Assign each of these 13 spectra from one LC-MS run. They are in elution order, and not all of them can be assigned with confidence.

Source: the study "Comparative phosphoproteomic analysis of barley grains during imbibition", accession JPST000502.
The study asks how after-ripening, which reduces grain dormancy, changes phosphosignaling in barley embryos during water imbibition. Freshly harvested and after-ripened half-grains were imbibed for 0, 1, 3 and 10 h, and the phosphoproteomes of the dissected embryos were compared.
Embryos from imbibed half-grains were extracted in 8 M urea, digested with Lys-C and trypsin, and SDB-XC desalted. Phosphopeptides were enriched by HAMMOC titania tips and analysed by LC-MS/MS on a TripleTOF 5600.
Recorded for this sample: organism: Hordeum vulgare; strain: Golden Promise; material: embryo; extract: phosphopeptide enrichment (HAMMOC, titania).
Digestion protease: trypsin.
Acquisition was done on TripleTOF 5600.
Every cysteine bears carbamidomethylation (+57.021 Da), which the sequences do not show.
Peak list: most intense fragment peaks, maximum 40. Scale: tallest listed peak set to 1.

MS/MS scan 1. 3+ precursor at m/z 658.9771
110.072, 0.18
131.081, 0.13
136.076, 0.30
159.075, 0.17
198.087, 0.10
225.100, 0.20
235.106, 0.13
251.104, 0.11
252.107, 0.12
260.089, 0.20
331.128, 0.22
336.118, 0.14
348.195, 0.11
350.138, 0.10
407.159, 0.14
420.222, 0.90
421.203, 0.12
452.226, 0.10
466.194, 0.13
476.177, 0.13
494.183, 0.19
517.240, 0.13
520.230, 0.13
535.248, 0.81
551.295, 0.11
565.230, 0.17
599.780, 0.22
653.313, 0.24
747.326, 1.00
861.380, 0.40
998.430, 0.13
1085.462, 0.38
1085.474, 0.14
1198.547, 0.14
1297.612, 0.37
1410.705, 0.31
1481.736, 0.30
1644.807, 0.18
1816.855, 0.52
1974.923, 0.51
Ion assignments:
y4: 420.222
y5: 535.248
y7: 747.326
y8: 861.380
y9: 998.430
y10: 1085.462
y11: 1198.547
y11²⁺: 599.780
y12: 1297.612
y13: 1410.705
y14: 1481.736
y15: 1644.807
y17: 1816.855
b2: 159.075
b4: 331.128
b5: 494.183
b6: 565.230
y5-H2O: 517.240
b3-H2O: 198.087
b5-H2O: 476.177
a2: 131.081
a5: 466.194
p-NH3³⁺: 653.313
p: 1974.923
int(SH): 225.100
int(YA): 235.106
int(SGD): 260.089
int(GDY): 336.118
int(YAI): 348.195
int(DYA): 350.138
int(GDYA): 407.159
int(ISHN): 452.226
immonium H: 110.072
immonium Y: 136.076
Call: ASGDYAIVISHNPDN(+0.98)GTSR 0.90
PTMs: deamidation on N15; Share of listed intensity explained: 93%; Order not fixed by the main ion series: A1-S2, G3-D4, P13-D14, G16-R19

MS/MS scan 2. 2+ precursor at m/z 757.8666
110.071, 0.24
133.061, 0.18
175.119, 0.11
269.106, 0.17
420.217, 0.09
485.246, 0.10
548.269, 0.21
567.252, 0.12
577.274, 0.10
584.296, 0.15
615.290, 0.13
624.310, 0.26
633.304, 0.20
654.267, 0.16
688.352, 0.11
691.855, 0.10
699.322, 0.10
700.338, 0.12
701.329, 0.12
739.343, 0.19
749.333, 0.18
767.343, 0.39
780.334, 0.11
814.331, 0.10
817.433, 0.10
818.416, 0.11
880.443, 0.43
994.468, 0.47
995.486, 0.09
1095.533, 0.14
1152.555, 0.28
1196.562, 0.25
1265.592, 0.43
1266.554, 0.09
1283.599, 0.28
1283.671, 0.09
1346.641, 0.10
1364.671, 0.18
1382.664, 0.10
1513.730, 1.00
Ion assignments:
y1: 133.061
y4: 420.217
b2: 269.106
b7: 654.267
b8: 767.343
b9: 880.443
b10: 994.468
b11: 1095.533
b11²⁺: 548.269
b12: 1196.562
b13: 1283.599
b14: 1382.664
b8-H2O: 749.333
b13-H2O: 1265.592
b13-NH3: 1266.554
b13-H2O²⁺: 633.304
b14-H2O: 1364.671
immonium H: 110.071
Call: HMGPGSSIINTTSVN 0.99
PTMs: none; Share of listed intensity explained: 53%; Order not fixed by the main ion series: H1-M2, G3-S7

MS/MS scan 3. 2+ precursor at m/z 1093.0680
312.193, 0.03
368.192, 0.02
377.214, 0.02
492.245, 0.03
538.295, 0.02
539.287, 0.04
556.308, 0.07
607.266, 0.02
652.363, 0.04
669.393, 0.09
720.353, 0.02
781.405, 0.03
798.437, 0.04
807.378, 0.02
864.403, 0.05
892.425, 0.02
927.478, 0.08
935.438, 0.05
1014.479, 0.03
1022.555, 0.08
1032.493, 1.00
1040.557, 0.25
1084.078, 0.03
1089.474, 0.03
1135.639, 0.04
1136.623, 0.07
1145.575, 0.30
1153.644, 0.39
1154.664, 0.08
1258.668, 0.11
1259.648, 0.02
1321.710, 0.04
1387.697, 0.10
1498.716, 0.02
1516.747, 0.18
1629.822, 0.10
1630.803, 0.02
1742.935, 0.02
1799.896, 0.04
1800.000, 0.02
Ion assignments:
y3: 377.214
y4: 492.245
y5: 607.266
y6: 720.353
y7: 807.378
y8: 864.403
y9: 935.438
y10: 1032.493
y11: 1145.575
y12: 1258.668
y13: 1387.697
y14: 1516.747
y15: 1629.822
y16: 1742.935
b6: 556.308
b7: 669.393
b8: 798.437
b9: 927.478
b10: 1040.557
b11: 1153.644
y10-H2O: 1014.479
y14-H2O: 1498.716
b4-H2O: 368.192
b6-H2O: 538.295
b6-NH3: 539.287
b7-NH3: 652.363
b8-NH3: 781.405
b10-H2O: 1022.555
b11-H2O: 1135.639
b11-NH3: 1136.623
p-H2O²⁺: 1084.078
Call: NVTAGLIEEILPAGSIDN(+0.98)TTR 0.98
PTMs: deamidation on N18; Share of listed intensity explained: 92%; Order not fixed by the main ion series: N1-G5, T19-R21

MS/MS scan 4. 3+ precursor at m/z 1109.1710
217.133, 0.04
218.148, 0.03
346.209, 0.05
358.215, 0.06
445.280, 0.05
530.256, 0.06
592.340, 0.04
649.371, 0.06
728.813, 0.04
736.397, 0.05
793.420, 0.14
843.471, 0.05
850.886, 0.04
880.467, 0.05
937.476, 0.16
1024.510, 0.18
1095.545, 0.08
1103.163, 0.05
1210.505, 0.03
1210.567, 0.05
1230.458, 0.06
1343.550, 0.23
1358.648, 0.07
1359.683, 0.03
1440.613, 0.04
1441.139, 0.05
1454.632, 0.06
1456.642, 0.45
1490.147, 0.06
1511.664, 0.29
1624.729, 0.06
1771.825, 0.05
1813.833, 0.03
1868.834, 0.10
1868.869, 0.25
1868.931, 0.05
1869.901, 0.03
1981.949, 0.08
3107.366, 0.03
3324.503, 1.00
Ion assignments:
y2: 218.148
y3: 346.209
y4: 445.280
y5: 592.340
y6: 649.371
y7: 736.397
y8: 793.420
y9: 880.467
y10: 937.476
y11: 1024.510
y12: 1095.545
y13: 1210.567
y15: 1454.632
y16: 1511.664
y17: 1624.729
y18: 1771.825
y19: 1868.869
y20: 1981.949
b11: 1230.458
b12: 1343.550
b13: 1456.642
b13²⁺: 728.813
b15²⁺: 850.886
b16: 1813.833
b28²⁺: 1440.613
b29²⁺: 1490.147
b30: 3107.366
b13-H3PO4: 1358.648
b29-H3PO4²⁺: 1441.139
p-NH3³⁺: 1103.163
p: 3324.503
int(LPF): 358.215
Call: STGSNS(+79.97)PKDEFILPFLGDEDASGSGSGFVQAK picked at isotope +1 0.65; alternatively S(+79.97)TGSNSPKDEFILPFLGDEDASGSGSGFVQAK picked at isotope +1 0.15; alternatively STGS(+79.97)NSPKDEFILPFLGDEDASGSGSGFVQAK picked at isotope +1 0.15

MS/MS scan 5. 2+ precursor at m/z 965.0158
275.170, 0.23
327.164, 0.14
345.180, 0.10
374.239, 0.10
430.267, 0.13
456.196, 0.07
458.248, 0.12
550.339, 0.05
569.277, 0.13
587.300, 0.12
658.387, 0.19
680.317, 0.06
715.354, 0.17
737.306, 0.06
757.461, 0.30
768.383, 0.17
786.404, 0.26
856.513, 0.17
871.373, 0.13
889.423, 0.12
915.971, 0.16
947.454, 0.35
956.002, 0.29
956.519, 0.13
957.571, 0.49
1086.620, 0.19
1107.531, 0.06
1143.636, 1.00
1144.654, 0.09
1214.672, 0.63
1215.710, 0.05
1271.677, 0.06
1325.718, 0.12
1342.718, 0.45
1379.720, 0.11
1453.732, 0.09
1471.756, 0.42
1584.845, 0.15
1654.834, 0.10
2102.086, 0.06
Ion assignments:
y3: 275.170
y4: 374.239
y7: 658.387
y8: 757.461
y9: 856.513
y10: 957.571
y11: 1086.620
y12: 1143.636
y13: 1214.672
y14: 1342.718
y15: 1471.756
y16: 1584.845
b4: 345.180
b6: 587.300
b7: 715.354
b8: 786.404
b17: 1654.834
y14-NH3: 1325.718
b4-H2O: 327.164
b8-H2O: 768.383
p-H2O²⁺: 956.002
p-NH3²⁺: 956.519
Call: TGSVLQ(+0.98)QAGETVVNAVVGAK 0.99
PTMs: deamidation on Q6; Share of listed intensity explained: 76%; Order not fixed by the main ion series: T1-V4, N14-V16, G18-K20

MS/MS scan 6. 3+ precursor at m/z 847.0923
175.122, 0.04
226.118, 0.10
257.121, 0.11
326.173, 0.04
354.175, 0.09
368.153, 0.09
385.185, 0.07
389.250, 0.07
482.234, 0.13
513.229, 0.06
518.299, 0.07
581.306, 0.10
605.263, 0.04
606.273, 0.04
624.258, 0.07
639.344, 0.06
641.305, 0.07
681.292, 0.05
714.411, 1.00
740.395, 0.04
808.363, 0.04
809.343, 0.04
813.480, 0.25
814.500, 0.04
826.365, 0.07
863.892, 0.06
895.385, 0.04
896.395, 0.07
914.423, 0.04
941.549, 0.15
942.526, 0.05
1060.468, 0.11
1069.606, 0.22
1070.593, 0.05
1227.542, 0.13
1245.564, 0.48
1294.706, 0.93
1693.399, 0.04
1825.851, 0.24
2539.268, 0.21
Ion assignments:
y1: 175.122
y3: 389.250
y4: 518.299
y6: 714.411
y7: 813.480
y8: 941.549
y9: 1069.606
y11: 1294.706
y13²⁺: 740.395
b2: 257.121
b3: 385.185
b5: 641.305
b7: 826.365
b9: 1060.468
b11: 1245.564
b16: 1825.851
y11-NH3²⁺: 639.344
b3-NH3: 368.153
b6-NH3: 681.292
b7-H2O: 808.363
b7-NH3: 809.343
b8-H2O: 895.385
b8-NH3: 896.395
b11-H2O: 1227.542
p: 2539.268
int(QP): 226.118
int(PVE): 326.173
int(QPQ): 354.175
int(QPQQ): 482.234
int(PQQQV): 581.306
Call: QQQQQGQSFGQPQQQVPVEITR 0.75

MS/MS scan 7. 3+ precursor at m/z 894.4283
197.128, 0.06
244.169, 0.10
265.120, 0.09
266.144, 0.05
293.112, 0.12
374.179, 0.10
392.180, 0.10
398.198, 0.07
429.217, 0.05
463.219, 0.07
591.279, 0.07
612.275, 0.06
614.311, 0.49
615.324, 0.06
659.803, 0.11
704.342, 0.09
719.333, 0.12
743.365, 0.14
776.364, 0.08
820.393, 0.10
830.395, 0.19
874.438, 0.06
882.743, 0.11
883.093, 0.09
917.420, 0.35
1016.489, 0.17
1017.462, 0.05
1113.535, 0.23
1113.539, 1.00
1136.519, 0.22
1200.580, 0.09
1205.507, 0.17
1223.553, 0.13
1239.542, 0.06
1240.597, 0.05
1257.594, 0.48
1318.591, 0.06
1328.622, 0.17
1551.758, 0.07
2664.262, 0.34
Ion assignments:
y2: 244.169
y6: 614.311
y7: 743.365
b2: 293.112
b3: 392.180
b4: 463.219
b5: 591.279
b6: 719.333
b7: 820.393
b10: 1136.519
b11: 1223.553
b11-H2O: 1205.507
b12-H2O: 1318.591
a2: 265.120
Call: EYVAQQTCGVSIAGSPVSTEPGDTPK picked at isotope +3 0.90
PTMs: only the fixed ones; Share of listed intensity explained: 32%; Order not fixed by the main ion series: E1-Y2, C8-V10, I12-T19, P21-T24, P25-K26

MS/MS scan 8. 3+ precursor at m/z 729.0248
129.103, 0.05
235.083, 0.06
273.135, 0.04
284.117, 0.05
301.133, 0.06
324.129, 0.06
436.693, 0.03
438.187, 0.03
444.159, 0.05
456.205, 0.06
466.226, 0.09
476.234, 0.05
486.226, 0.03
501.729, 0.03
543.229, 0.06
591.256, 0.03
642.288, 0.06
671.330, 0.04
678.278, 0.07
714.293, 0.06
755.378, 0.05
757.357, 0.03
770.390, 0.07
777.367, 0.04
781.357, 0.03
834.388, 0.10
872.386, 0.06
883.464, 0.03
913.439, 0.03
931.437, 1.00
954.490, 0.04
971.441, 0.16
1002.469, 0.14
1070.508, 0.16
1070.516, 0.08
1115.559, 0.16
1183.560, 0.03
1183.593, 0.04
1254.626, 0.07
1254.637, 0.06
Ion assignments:
y4: 476.234
y5: 591.256
y7: 777.367
y8: 834.388
y9: 931.437
y9²⁺: 466.226
y10: 1002.469
y11: 1115.559
b2: 301.133
b7: 872.386
b7²⁺: 436.693
b8: 971.441
b8²⁺: 486.226
b9: 1070.508
b10: 1183.593
b11: 1254.626
y1-H2O: 129.103
y9-H2O: 913.439
a2: 273.135
int(PGECVV): 642.288
Call: NWKPGECVVIAPGVSDEEAK 0.99
PTMs: only the fixed ones; Share of listed intensity explained: 71%; Order not fixed by the main ion series: N1-W2, K3-C7, V14-S15, E17-K20

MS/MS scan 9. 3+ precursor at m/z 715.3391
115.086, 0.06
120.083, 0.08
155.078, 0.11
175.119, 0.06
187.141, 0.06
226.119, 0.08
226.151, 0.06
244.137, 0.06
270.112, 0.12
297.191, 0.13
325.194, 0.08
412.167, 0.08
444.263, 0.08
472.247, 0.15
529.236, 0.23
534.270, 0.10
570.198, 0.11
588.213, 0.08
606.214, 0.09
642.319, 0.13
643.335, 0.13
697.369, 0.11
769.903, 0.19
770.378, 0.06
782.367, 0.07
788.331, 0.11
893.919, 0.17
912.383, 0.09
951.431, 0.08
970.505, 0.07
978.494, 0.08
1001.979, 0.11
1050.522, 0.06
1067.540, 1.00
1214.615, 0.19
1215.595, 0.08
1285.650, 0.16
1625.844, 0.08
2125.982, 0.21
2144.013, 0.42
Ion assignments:
y1: 175.119
y4: 529.236
y5: 642.319
y8: 970.505
y9: 1067.540
y9²⁺: 534.270
y10: 1214.615
y11: 1285.650
y11²⁺: 643.335
y14²⁺: 769.903
y15: 1625.844
b6: 606.214
y9-NH3: 1050.522
b3-H2O: 226.119
b6-H2O: 588.213
b10-H2O: 912.383
a2: 115.086
p: 2144.013
immonium F: 120.083
Call: AATDCSPGVAFPTNLLGHCR 0.90
PTMs: only the fixed ones; Share of listed intensity explained: 61%; Order not fixed by the main ion series: A1-C5, P7-V9, T13-L15, G17-C19

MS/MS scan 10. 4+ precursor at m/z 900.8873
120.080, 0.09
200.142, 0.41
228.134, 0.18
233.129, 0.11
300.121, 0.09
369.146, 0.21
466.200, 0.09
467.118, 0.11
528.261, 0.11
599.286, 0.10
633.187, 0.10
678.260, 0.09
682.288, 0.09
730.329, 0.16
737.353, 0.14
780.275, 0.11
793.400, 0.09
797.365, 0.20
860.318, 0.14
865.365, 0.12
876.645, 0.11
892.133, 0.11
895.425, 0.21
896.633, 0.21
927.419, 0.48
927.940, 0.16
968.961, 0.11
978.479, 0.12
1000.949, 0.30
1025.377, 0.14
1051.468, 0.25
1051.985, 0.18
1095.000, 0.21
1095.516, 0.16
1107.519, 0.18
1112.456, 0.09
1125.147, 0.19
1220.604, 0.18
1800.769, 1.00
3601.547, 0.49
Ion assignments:
y4: 528.261
y5: 599.286
y8: 978.479
y9: 1107.519
y10: 1220.604
y13²⁺: 797.365
y15²⁺: 927.419
y16²⁺: 1000.949
y17²⁺: 1051.468
y18²⁺: 1095.000
y18³⁺: 730.329
y29³⁺: 1125.147
b2: 228.134
y15-CH4SO²⁺: 895.425
y16-CH4SO²⁺: 968.961
b8-H2O: 860.318
a2: 200.142
p-NH3⁴⁺: 896.633
p²⁺: 1800.769
int(PSD): 300.121
int(PSDS(+79.97)): 467.118
immonium F: 120.080
Call: NLPSDS(+79.97)PSFSGDQSTFM(+15.99)LDEELELEHAEHSR 0.60; alternatively NLPS(+79.97)DSPSFSGDQSTFM(+15.99)LDEELELEHAEHSR 0.15; alternatively NLPSDSPS(+79.97)FSGDQSTFM(+15.99)LDEELELEHAEHSR 0.10; alternatively NLPSDSPSFS(+79.97)GDQSTFM(+15.99)LDEELELEHAEHSR 0.05

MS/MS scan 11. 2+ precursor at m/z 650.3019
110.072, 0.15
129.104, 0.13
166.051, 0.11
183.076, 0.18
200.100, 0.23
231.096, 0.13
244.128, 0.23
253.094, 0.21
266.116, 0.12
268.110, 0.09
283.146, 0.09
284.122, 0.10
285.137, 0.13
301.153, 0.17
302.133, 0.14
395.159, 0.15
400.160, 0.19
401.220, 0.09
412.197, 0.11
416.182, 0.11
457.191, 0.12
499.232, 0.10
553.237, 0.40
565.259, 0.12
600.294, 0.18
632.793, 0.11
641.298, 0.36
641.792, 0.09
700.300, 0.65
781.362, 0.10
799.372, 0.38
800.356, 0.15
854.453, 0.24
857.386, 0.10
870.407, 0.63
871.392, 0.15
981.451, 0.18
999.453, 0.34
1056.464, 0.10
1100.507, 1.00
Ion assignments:
y2: 244.128
y4: 416.182
y5: 553.237
y6: 700.300
y7: 799.372
y8: 870.407
y10: 1100.507
b2: 200.100
b3: 301.153
b6: 600.294
b9: 999.453
b10: 1056.464
y7-H2O: 781.362
b2-NH3: 183.076
b3-NH3: 284.122
b9-H2O: 981.451
p-H2O²⁺: 641.298
p-NH3²⁺: 641.792
int(TE): 231.096
int(HD): 253.094
int(TEA): 302.133
int(FHD): 400.160
int(VFHD): 499.232
immonium H: 110.072
Call: AQTEAVFHDGPQ 0.99
PTMs: none; Share of listed intensity explained: 76%; Order not fixed by the main ion series: A1-Q2, P11-Q12

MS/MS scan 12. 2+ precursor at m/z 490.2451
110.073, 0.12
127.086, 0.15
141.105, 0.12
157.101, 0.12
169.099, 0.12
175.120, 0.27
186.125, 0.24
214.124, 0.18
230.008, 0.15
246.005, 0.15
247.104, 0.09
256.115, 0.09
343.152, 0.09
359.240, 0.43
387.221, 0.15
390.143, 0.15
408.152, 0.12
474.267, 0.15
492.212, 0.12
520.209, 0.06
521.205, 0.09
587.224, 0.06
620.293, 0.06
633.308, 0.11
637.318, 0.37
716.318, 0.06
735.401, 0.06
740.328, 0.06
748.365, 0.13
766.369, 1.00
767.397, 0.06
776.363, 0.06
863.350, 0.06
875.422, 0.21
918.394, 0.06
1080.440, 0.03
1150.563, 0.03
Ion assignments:
y1: 175.120
y3: 359.240
y4: 474.267
y5: 637.318
y6: 766.369
y5-NH3: 620.293
y6-H2O: 748.365
a2: 186.125
Call: NVEYDAIR 0.50; alternatively NVEYDALR 0.50

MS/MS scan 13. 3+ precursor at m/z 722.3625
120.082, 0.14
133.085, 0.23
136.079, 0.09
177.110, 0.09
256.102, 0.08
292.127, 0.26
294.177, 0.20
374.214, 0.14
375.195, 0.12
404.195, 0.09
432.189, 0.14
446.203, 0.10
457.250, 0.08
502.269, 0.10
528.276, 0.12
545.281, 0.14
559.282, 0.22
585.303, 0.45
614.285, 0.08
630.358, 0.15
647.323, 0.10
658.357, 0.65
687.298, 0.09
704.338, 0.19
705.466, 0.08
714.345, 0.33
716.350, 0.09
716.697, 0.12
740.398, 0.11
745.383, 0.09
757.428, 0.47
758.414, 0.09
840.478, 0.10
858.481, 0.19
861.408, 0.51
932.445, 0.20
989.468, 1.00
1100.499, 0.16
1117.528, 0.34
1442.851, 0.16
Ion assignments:
y2: 294.177
y3: 457.250
y4: 528.276
y5: 585.303
y6: 714.345
y7: 861.408
y8: 932.445
y9: 989.468
y10: 1117.528
b3: 374.214
b4: 502.269
b5: 559.282
b6: 658.357
b7: 757.428
b8: 858.481
y10-NH3: 1100.499
b7-NH3: 740.398
b8-H2O: 840.478
a6: 630.358
p-H2O³⁺: 716.350
p-NH3³⁺: 716.697
int(TW(+3.99)): 292.127
int(M(+15.99)QGV): 432.189
int(IM(+15.99)QG): 446.203
immonium F: 120.082
Call: IIM(+15.99)QGVVTW(+3.99)QGAFEGAYFK 0.90
PTMs: oxidation on M3 and oxidation to kynurenine on W9; Share of listed intensity explained: 79%; Order not fixed by the main ion series: I1-M3, F18-K19